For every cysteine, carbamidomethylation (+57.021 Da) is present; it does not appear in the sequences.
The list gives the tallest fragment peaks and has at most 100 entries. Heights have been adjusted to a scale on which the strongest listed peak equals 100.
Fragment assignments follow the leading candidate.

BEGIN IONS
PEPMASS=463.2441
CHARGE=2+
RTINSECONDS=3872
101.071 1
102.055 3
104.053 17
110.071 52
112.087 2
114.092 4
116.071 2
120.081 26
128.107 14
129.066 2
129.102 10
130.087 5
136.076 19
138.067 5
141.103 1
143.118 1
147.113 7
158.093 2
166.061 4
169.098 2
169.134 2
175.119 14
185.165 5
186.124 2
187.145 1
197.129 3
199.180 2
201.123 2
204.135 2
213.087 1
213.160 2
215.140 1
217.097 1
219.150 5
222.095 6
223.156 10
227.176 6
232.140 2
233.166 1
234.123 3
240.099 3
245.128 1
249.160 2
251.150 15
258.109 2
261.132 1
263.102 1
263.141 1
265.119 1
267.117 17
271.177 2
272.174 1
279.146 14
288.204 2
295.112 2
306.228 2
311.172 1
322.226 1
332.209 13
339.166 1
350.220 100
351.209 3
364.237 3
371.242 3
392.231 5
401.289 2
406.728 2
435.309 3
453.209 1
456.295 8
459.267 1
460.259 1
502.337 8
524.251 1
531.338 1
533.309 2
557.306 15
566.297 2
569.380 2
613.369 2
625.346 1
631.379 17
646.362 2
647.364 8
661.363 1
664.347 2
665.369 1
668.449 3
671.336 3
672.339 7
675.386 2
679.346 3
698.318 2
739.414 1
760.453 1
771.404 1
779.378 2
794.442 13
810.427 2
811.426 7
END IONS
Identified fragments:
- 102.055: immonium E
- 104.053: immonium M
- 112.087: immonium R-NH3
- 136.076: immonium Y
- 158.093: y1-NH3
- 175.119: y1
- 267.117: a2
- 271.177: y2-NH3
- 288.204: y2
- 295.112: b2
- 401.289: y3
- 502.337: y4
- 613.369: y5-H2O
- 631.379: y5
- 794.442: y6
Peptide candidates:
  MYETLLR: secure, 99%
Theoretical neutral mass: 924.4739 Da | Precursor error: -0.3 ppm | Share of listed intensity explained: 21% | Backbone bonds with an ion: 6 of 6 | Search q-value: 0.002 | Organism: Bombyx mori | Measured neutral mass: 924.474 Da | Residues the ladder does not order: none

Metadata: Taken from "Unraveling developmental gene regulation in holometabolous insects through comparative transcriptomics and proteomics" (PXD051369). Sample: Bombyx mori. Experimental condition: material: whole animal; time: pupa, day 3 post-pupation; stage: pupa. Digestion protease: trypsin. The mass spectrometer used was Orbitrap Exploris 480, with HCD as the fragmentation method.